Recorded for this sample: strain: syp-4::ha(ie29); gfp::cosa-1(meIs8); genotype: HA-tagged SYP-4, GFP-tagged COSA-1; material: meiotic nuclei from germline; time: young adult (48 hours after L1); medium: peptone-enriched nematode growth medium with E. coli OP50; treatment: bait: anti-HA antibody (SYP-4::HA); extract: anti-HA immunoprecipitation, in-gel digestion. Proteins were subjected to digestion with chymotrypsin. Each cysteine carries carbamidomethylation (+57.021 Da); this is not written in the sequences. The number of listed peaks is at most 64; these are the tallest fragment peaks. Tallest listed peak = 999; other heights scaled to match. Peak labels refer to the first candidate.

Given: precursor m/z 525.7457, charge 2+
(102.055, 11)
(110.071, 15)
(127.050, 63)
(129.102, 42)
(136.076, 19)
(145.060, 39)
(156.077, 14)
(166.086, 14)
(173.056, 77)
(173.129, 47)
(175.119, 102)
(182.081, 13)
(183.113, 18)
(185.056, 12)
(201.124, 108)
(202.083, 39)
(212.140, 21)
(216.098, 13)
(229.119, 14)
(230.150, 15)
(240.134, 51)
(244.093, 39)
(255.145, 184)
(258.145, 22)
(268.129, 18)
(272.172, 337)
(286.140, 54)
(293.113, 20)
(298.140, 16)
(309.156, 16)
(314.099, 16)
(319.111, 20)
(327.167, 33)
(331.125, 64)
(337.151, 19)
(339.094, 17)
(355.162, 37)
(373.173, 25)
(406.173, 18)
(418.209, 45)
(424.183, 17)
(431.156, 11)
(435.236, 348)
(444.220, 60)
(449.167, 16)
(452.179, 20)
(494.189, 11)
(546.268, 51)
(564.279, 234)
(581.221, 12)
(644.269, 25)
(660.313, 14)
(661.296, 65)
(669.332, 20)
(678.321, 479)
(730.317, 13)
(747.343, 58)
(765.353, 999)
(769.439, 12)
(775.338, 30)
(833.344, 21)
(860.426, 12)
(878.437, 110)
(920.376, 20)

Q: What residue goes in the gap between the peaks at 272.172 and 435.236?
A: The distance between the peaks is 163.064, which fits the residue mass of tyrosine (Y), 163.063.

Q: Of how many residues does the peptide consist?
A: Peptide length = 9 residues.

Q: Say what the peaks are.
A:
175.119  y1
272.172  y2
435.236  y3
564.279  y4
678.321  y5
765.353  y6
878.437  y7
173.056  b2
286.140  b3
373.173  b4
255.145  y2-NH3
418.209  y3-NH3
546.268  y4-H2O
660.313  y5-H2O
661.296  y5-NH3
747.343  y6-H2O
860.426  y7-H2O
268.129  b3-H2O
355.162  b4-H2O
145.060  a2
258.145  a3
173.129  internal LS-CO
183.113  internal LS-H2O
201.124  internal LS
202.083  internal SN
216.098  internal NE-CO
229.119  internal DL
244.093  internal NE
293.113  internal EY
331.125  internal SNE
494.189  internal SNEY
102.055  E immonium
136.076  Y immonium

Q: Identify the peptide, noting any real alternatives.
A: GDLSNEYPR
Match confidence: secure
Also possible: none in contention

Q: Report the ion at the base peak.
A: m/z 765.353: y6, the last 6 residues (SNEYPR), charge 1+.

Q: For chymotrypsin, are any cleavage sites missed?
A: Cleavage was missed after L3, for a total of 1.

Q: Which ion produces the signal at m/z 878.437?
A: The signal at m/z 878.437 corresponds to y7, namely the last 7 residues (LSNEYPR), charge 1+.